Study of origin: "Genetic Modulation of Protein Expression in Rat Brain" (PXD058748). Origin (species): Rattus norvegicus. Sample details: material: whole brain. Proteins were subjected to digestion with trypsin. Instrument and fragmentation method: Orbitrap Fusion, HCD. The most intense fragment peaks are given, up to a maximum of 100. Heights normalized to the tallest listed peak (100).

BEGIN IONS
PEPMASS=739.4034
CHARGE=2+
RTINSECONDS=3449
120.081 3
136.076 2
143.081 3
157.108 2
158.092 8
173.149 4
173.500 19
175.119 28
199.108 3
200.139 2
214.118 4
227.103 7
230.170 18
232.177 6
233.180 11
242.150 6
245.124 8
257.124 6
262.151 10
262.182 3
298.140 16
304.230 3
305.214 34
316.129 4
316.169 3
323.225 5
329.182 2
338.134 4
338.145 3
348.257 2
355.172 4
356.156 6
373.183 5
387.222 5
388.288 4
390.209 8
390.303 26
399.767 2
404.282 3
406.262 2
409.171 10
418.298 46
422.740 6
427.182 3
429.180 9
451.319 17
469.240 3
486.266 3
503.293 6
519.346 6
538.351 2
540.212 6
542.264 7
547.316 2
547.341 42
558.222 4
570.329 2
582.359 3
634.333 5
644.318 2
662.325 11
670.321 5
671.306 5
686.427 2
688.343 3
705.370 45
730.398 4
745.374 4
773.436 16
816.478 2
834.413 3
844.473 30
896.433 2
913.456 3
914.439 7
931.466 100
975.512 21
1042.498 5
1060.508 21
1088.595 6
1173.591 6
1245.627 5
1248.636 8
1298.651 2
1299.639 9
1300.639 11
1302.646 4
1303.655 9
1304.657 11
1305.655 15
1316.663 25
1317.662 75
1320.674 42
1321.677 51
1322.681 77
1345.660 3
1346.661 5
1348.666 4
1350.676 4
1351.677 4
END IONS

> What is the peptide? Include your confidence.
{"(+304.21)-IEPEAMLQSR": "near certain, 99%"}

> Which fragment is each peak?
y1: 175.119
y2: 262.151
y3: 390.209
y4: 503.293
y5: 634.333
y6: 705.370
y7: 834.413
y8: 931.466
y9: 1060.508
b1: 418.298
b2: 547.341
b4: 773.436
b5: 844.473
b6: 975.512
b7: 1088.595
y1-H2O: 157.108
y1-NH3: 158.092
y2-NH3: 245.124
y3-NH3: 373.183
y4-NH3: 486.266
y6-NH3: 688.343
y8-H2O: 913.456
y8-NH3: 914.439
y9-H2O: 1042.498
a1: 390.303
a2: 519.346
a5: 816.478
prec-H2O++: 730.398
int. EP-CO: 199.108
int. EP: 227.103
int. LQ: 242.150
int. PEA: 298.140
int. AML: 316.169
int. LQS: 329.182
int. EPEA: 427.182
int. PEAM: 429.180
int. PEAML: 542.264
int. PEAMLQ: 670.321
tag ion: 305.214